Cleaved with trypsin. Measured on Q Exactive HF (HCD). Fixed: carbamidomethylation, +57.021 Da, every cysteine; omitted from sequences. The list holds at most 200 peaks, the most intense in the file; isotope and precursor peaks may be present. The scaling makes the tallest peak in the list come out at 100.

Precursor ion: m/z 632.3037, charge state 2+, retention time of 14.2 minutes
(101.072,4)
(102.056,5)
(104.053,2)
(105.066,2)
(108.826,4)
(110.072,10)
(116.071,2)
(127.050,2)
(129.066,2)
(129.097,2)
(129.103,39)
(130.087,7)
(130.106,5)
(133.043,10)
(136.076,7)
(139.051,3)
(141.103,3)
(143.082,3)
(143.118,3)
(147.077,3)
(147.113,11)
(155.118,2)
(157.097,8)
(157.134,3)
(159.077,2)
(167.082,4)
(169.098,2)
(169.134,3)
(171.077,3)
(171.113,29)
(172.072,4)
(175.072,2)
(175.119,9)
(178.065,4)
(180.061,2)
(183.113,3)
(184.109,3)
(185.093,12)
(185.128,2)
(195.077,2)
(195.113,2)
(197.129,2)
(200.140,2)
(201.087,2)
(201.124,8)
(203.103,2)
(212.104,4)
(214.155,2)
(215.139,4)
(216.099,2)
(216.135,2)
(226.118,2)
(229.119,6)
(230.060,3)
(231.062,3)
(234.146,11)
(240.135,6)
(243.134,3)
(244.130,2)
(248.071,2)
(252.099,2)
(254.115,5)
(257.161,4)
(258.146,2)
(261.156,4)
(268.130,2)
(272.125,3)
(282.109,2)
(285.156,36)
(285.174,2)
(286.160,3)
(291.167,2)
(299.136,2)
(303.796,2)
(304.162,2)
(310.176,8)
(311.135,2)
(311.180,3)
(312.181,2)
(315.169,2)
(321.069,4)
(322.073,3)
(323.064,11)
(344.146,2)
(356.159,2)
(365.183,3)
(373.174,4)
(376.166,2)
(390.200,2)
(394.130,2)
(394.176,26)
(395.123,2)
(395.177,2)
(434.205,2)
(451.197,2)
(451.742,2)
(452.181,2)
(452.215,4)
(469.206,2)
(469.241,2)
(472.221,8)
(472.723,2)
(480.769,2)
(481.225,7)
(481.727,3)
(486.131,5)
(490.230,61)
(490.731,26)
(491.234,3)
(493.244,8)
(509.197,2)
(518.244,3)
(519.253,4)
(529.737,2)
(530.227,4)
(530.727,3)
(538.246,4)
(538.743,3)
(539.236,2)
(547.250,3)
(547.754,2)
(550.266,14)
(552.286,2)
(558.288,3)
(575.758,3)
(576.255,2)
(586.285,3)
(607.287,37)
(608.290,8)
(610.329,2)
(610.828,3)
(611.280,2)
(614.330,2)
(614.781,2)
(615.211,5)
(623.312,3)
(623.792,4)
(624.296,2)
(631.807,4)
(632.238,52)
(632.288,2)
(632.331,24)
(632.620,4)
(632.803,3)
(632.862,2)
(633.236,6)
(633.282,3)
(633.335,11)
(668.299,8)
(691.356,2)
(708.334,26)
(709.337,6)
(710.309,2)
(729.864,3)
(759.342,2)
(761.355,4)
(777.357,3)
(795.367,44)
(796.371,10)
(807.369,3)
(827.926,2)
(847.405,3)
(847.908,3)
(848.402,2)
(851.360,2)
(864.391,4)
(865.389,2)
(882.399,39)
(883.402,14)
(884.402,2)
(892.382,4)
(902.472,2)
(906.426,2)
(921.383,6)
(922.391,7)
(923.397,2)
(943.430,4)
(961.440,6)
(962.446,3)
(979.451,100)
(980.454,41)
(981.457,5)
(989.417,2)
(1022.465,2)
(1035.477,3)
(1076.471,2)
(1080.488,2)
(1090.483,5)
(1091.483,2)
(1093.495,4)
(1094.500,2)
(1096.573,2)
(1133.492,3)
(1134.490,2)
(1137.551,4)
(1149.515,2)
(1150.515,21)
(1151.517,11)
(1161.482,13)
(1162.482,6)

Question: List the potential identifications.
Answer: IGNPSSTGGVCSK
Est. probability: 99%
Alternatives: nothing close

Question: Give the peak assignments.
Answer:
- 147.11: y1
- 234.15: y2
- 394.18: y3
- 493.24: y4
- 550.27: y5
- 607.29: y6
- 708.33: y7
- 795.37: y8
- 882.40: y9
- 979.45: y10
- 490.23: y10++
- 1093.50: y11
- 547.25: y11++
- 1150.52: y12
- 575.76: y12++
- 171.11: b2
- 285.16: b3
- 469.24: b5
- 129.10: y1-H2O
- 130.09: y1-NH3
- 216.14: y2-H2O
- 376.17: y3-H2O
- 777.36: y8-H2O
- 864.39: y9-H2O
- 961.44: y10-H2O
- 481.23: y10-H2O++
- 1076.47: y11-NH3
- 538.25: y11-H2O++
- 1133.49: y12-NH3
- 268.13: b3-NH3
- 365.18: b4-NH3
- 452.22: b5-NH3
- 143.12: a2
- 257.16: a3
- 623.79: prec-NH3++
- 147.08: internal SS-CO
- 157.10: internal GV
- 159.08: internal TG
- 167.08: internal PS-H2O
- 172.07: internal GN
- 175.07: internal SS
- 184.11: internal NP-CO
- 185.09: internal PS
- 212.10: internal NP
- 216.10: internal TGG
- 230.06: internal CS-H2O
- 248.07: internal CS
- 254.12: internal PSS-H2O
- 272.13: internal PSS
- 299.14: internal NPS
- 315.17: internal TGGV
- 356.16: internal GNPS
- 373.17: internal PSST
- 133.04: imm. C(cam)
- 130.11: y1-H2O 13C
- 286.16: b3 13C
- 395.18: y3 13C
- 481.73: y10-H2O++ 13C
- 490.73: y10++ 13C
- 491.23: y10++ 13C2
- 538.74: y11-H2O++ 13C
- 547.75: y11++ 13C
- 576.26: y12++ 13C
- 608.29: y6 13C
- 624.30: prec-NH3++ 13C
- 709.34: y7 13C
- 796.37: y8 13C
- 865.39: y9-H2O 13C
- 883.40: y9 13C
- 884.40: y9 13C2
- 962.45: y10-H2O 13C
- 980.45: y10 13C
- 981.46: y10 13C2
- 1094.50: y11 13C
- 1134.49: y12-NH3 13C
- 1151.52: y12 13C